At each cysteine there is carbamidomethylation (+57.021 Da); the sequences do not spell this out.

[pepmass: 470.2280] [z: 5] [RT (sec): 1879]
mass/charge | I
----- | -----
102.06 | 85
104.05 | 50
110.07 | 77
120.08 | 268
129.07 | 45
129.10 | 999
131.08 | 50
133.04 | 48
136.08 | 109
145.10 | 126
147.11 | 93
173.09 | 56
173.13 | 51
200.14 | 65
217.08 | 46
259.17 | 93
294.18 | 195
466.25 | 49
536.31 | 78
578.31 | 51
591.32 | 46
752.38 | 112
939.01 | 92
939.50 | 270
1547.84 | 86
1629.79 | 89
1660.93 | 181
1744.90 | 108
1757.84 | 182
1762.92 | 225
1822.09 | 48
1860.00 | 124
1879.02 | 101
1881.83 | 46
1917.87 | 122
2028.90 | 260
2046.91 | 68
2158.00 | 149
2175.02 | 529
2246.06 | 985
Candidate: TAKECGADCAKFQKSELEFK
How sure: high
Competing matches: none
Mods: only the fixed ones
Chemical formula: C100H159N27O34S2
Theoretical neutral mass: 2346.0984 Da
Explained intensity: 72%
Protein match: N-acetylneuraminate-9-phosphate synthase (Nans, Q99J77)
Identified fragments: 102.06 (immonium E) | 120.08 (immonium F) | 129.07 (int. GA) | 129.10 (y1-18) | 133.04 (immonium C(cam)) | 145.10 (a2) | 147.11 (y1) | 173.09 (b2) | 200.14 (int. AK) | 217.08 (int. SE) | 294.18 (y2) | 536.31 (y4) | 578.31 (y9^2) | 752.38 (y6) | 1629.79 (y13) | 1757.84 (y15) | 1917.87 (y16) | 2028.90 (y17-18) | 2046.91 (y17) | 2158.00 (y18-17) | 2175.02 (y18) | 2246.06 (y19)

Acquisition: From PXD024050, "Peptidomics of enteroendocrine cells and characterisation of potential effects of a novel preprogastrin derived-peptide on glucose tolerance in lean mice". The sample is from Mus musculus. Protease used: trypsin. Spectra from Q Exactive.